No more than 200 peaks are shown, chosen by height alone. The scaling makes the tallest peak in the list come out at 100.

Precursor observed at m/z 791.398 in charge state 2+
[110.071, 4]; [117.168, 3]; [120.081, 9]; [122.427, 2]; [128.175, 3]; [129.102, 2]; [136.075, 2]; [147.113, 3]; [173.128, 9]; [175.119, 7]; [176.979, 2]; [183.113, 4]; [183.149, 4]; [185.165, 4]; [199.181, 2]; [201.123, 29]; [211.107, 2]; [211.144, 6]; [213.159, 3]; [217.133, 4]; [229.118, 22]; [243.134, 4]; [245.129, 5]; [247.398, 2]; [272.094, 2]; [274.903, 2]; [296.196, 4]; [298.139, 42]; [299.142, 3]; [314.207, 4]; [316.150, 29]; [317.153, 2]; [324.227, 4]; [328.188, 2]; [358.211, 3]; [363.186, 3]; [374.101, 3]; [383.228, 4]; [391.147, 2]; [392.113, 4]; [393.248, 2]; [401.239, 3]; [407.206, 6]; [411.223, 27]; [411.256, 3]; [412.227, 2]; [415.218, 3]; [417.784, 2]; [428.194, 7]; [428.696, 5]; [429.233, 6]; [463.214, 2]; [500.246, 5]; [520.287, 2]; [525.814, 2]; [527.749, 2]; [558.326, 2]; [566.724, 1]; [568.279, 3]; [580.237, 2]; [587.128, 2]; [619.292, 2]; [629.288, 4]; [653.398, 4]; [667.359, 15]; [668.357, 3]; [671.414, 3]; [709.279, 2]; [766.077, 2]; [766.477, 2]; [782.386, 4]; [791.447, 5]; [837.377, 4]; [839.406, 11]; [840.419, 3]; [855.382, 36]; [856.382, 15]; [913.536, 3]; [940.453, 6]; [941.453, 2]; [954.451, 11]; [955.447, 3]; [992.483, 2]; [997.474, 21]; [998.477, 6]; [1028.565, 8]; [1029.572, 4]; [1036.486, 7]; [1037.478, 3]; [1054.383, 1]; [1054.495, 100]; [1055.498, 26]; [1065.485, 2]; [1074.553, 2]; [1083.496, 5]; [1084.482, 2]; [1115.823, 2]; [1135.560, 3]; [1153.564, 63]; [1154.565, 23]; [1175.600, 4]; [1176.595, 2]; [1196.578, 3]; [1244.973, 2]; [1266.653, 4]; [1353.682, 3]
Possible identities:
#1 DLSIVGGTGDFLMTR (confidence 99%)
Mods: none
Bonds covered: 12 of 14
Protein's organism: Brassica napus
Neutral mass: 1580.781 Da
What each peak is: Imm-F at 120.081, y1 at 175.119, int. IV-CO at 185.165, a2 at 201.123, b2-H2O at 211.107, int. IV at 213.159, b2 at 229.118, int. LSI-H2O at 296.196, b3-H2O at 298.139, b3-H2O iso1 at 299.142, int. LSI at 314.207, b3 at 316.150, b3 iso1 at 317.153, a4 at 401.239, y3 at 407.206, b4-H2O at 411.223, b4-H2O iso1 at 412.227, b4 at 429.233, y4 at 520.287, y10++ at 527.749, y11-H2O++ at 568.279, y5 at 667.359, y5 iso1 at 668.357, y6 at 782.386, y7 at 839.406, y8 at 940.453, y8 iso1 at 941.453, y9 at 997.474, y9 iso1 at 998.477, y10-H2O at 1036.486, y10 at 1054.495, y10 iso1 at 1055.498, y11-H2O at 1135.560, y11 at 1153.564, y11 iso1 at 1154.565, b12 at 1175.600, b12 iso1 at 1176.595, y12 at 1266.653, y13 at 1353.682
Further peaks fit a co-eluting peptide: FPIISILEDM(ox)LEVPEEHSEK (3+, m/z 791.06): y1 at 147.113, b2 at 245.129, b3 at 358.211, y3 at 363.186, y4 at 500.246, b5 at 558.326, y5 at 629.288, b6 at 671.414, y7 at 855.382, b8 at 913.536, y8 at 954.451, b9 at 1028.565, y9 at 1083.496, y10 at 1196.578

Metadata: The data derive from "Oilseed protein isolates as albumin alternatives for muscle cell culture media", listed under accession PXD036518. The sample: organism: Brassica napus; material: rapeseed protein isolate; extract: alkaline extraction, acid precipitation, soluble at pH 7.2, ultrafiltration 3 kDa. Digestion: trypsin. Fragment spectra were generated by HCD and measured on Orbitrap Exploris 480.